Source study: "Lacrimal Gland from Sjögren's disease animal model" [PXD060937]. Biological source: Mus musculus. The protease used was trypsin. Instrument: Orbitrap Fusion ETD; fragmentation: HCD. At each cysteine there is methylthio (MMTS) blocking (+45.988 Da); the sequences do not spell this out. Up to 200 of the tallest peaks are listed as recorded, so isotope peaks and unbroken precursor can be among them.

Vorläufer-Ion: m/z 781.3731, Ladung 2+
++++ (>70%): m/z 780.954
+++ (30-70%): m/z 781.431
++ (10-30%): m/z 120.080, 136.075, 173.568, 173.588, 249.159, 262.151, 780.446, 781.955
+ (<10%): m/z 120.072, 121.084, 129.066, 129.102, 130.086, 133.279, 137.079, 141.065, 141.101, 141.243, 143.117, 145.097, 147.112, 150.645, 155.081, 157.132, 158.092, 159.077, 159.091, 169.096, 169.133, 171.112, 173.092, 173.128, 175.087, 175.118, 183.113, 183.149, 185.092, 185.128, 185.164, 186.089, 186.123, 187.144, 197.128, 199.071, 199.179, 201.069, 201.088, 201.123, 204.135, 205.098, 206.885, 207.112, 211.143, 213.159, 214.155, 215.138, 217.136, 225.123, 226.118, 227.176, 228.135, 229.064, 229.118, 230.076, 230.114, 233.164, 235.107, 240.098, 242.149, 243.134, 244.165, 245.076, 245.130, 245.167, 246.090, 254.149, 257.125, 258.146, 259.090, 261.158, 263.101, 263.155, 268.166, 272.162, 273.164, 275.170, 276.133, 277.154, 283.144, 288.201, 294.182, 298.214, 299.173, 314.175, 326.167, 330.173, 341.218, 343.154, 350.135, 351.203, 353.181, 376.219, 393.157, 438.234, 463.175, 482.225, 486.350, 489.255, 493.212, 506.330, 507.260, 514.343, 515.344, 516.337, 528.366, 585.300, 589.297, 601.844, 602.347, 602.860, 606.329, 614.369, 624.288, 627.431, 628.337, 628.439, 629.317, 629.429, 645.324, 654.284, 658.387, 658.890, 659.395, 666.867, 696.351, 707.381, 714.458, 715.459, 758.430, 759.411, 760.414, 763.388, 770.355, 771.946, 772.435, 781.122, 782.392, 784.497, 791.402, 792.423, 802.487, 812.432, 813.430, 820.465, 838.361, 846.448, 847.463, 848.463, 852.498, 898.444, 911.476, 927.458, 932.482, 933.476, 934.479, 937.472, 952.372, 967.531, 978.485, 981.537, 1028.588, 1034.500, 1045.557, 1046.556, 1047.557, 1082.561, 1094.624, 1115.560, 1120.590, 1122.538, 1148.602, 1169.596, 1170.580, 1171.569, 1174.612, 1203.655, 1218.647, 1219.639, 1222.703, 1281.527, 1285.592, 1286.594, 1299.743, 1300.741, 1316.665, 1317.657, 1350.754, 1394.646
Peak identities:
- immonium F, 120.080
- immonium F M+1, 121.084
- y1-H2O, 129.102
- y1-NH3, 130.086
- y1, 147.112
- b2-NH3, 229.064
- b2, 246.090
- y2-NH3, 258.146
- y2, 275.170
- y3, 376.219
- b3, 393.157
- b4-NH3, 463.175
- y4-H2O, 489.255
- y4, 507.260
- y10 2+, 585.300
- y5-NH3, 589.297
- y5, 606.329
- y6, 707.381
- y7, 820.465
- b7-NH3, 838.361
- y8, 967.531
- y9, 1082.561
- y10, 1169.596
- y11, 1316.665
- y11 M+1, 1317.657
Possible identities:
#1 MNFSDFLTVMTQK - 99%
PTMs: none; Chemical formula: C69H108N16O21S2; Precursor error: +0.0 ppm; Precursor neutral mass: 1560.732 Da; Residues the ladder does not order: M1-N2
Probable co-eluting peptide: VIQQLEGAFALVFK (2+), giving b2 213.159, y2 294.182, b3 341.218, y8 852.498, y10 1094.624, y12 1350.754